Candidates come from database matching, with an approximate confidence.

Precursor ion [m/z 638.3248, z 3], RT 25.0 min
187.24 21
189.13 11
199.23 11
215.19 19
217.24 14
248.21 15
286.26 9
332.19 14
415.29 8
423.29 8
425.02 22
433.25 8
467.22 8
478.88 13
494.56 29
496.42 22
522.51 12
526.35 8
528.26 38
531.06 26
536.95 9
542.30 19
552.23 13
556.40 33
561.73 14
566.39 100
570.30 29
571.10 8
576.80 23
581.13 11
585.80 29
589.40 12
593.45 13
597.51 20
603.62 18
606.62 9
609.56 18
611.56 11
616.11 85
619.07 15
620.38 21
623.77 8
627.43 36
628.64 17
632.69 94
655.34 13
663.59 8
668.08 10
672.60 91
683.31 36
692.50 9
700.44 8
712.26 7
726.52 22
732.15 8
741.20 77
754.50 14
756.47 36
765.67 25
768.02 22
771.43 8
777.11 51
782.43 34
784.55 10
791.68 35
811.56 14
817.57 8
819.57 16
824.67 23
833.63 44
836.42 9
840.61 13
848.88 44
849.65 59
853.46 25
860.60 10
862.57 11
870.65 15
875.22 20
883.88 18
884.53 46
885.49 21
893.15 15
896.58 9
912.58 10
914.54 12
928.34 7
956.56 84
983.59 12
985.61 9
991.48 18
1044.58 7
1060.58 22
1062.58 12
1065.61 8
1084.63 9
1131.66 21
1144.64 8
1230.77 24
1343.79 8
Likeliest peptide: SEDTHLVAPDRTETLTK, probability 99%
Mods: none
Elemental formula: C80H133N23O31
Backbone bonds with an ion: 12 of 16
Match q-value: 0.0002
Residues whose order the peaks leave open: S1-E2, P9-D10, T12-E13, T16-K17
Peak annotations: 189.13 a2, 217.24 b2, 248.21 y2, 332.19 b3, 425.02 y7(2+), 433.25 b4, 528.26 y14(3+), 531.06 y9(2+), 542.30 a5, 552.23 b5-H2O, 556.40 b15(3+), 566.39 y10(2+), 570.30 b5, 571.10 b5 iso1, 611.56 b11(2+), 616.11 y11(2+), 632.69 precursor-H2O(3+), 655.34 a6, 663.59 y12-H2O(2+), 672.60 y12(2+), 683.31 b6, 692.50 y6, 726.52 b13(2+), 732.15 y13-H2O(2+), 741.20 y13(2+), 768.02 b14-H2O(2+), 777.11 b14(2+), 782.43 b7, 791.68 y14(2+), 833.63 b15(2+), 848.88 y15(2+), 853.46 b8, 1060.58 y9, 1065.61 b10, 1131.66 y10, 1230.77 y11, 1343.79 y12

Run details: Conditions of this sample: run type: fraction series; organism: Candidatus Nanohaloarchaeum antarcticus with Halorubrum lacusprofundi (enrichment co-culture); material: cells (whole cell protein extract); extract: SDS-PAGE gel slice, in-gel trypsin digest; fraction: gel slice 52-95 kDa. Enzyme: trypsin. These spectra were measured on Orbitrap Fusion Lumos. Fragment masses are of low resolution, good to about 0.5 m/z.